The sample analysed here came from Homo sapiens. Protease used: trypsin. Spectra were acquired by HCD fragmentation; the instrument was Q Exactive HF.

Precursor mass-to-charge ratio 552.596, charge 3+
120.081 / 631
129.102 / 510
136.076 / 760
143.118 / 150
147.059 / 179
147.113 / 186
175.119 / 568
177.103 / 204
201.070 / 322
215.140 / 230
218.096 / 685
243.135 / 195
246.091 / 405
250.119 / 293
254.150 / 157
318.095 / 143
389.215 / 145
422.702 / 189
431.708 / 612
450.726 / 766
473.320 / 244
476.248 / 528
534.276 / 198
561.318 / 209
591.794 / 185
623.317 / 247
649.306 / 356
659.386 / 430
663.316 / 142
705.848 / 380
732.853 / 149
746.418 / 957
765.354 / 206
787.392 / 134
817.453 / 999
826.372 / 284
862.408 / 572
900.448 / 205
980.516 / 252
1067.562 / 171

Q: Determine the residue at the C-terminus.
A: Arginine, i.e. R.

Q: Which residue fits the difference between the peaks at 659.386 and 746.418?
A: Delta = 87.032; match: serine (S) (residue mass 87.032).

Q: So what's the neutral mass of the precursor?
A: The expression (m/z − 1.00728) × 3 evaluates to 1654.766 Da.

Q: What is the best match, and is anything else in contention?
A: AC(pam)LDDSYASGEGLKR (0.99)

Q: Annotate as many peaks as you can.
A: 136.076 is imm. Y | 175.119 is y1 | 218.096 is a2 | 246.091 is b2 | 318.095 is internal DDS | 473.320 is y4 | 534.276 is y10^2 | 591.794 is y11^2 | 649.306 is y12^2 | 659.386 is y6 | 705.848 is y13^2 | 746.418 is y7 | 817.453 is y8 | 980.516 is y9

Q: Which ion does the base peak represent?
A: The peak at m/z 817.453 is y8: the last 8 residues (ASGEGLKR), charge 1+.

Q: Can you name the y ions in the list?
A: y1, y4, y6, y7, y8, y9, y10, y11, y12 and y13.

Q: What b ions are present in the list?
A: b2.